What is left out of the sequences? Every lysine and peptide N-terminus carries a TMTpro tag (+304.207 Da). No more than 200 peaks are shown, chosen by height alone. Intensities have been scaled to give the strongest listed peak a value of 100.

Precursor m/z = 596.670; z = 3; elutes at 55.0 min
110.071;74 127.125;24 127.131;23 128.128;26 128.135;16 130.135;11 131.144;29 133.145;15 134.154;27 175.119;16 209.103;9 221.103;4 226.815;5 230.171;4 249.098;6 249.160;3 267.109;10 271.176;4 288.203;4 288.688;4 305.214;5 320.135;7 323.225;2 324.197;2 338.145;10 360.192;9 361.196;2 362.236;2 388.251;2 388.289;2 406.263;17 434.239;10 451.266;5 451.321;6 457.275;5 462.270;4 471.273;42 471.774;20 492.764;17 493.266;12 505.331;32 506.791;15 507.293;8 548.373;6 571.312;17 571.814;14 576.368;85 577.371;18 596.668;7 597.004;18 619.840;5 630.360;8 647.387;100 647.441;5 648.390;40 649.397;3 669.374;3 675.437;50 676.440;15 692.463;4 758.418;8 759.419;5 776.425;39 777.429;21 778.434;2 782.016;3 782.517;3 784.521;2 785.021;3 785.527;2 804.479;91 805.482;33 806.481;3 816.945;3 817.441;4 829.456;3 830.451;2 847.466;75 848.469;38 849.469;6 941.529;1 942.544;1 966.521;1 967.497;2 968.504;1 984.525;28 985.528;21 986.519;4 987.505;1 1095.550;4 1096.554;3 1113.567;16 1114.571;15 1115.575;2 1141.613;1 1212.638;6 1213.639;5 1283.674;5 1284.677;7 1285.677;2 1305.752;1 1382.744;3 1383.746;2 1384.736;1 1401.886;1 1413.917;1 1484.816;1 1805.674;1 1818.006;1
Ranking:
1. TVAVEHAEPVYLR (99%)
Mods: only the fixed ones
Molecular formula: C75[13C]7H131N19[15N]2O23
Calculated monoisotopic mass: 1786.9902 Da
Backbone bonds with an ion: 12 of 12
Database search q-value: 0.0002
Neutral mass: 1786.988 Da
Marked peaks:
110.071: immonium H
127.125: tag reporter
127.131: tag reporter
128.128: tag reporter
128.135: tag reporter
130.135: tag reporter
131.144: tag reporter
133.145: tag reporter
134.154: tag reporter
175.119: y1
209.103: int HA
249.098: int EH-H2O
267.109: int EH
271.176: y2-NH3
288.203: y2
305.214: whole tag
320.135: int EHA-H2O
324.197: y5++
338.145: int EHA
360.192: int PVY
361.196: int PVY isotope
406.263: b1
434.239: y3-NH3
451.266: y3
462.270: b6-H2O++
471.273: b6++
471.774: b6++ isotope
492.764: y8++
493.266: y8++ isotope
505.331: b2
506.791: b7++
507.293: b7++ isotope
548.373: a3
571.312: b8++
571.814: b8++ isotope
576.368: b3
577.371: b3 isotope
596.668: precursor+++
619.840: b9++
630.360: y5-NH3
647.387: y5
647.441: a4
648.390: y5 isotope
649.397: y5 2nd isotope
669.374: b10++
675.437: b4
676.440: b4 isotope
758.418: y6-H2O
759.419: y6-H2O isotope
776.425: y6
777.429: y6 isotope
778.434: y6 2nd isotope
804.479: b5
805.482: b5 isotope
806.481: b5 2nd isotope
829.456: y7-H2O
847.466: y7
848.469: y7 isotope
849.469: y7 2nd isotope
941.529: b6
966.521: y8-H2O
967.497: y8-NH3
968.504: y8-NH3 isotope
984.525: y8
985.528: y8 isotope
1095.550: y9-H2O
1096.554: y9-H2O isotope
1113.567: y9
1114.571: y9 isotope
1115.575: y9 2nd isotope
1141.613: b8
1212.638: y10
1213.639: y10 isotope
1283.674: y11
1284.677: y11 isotope
1285.677: y11 2nd isotope
1382.744: y12
1383.746: y12 isotope

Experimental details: The peptides result from digestion with trypsin. MS/MS acquired on Orbitrap Fusion Lumos.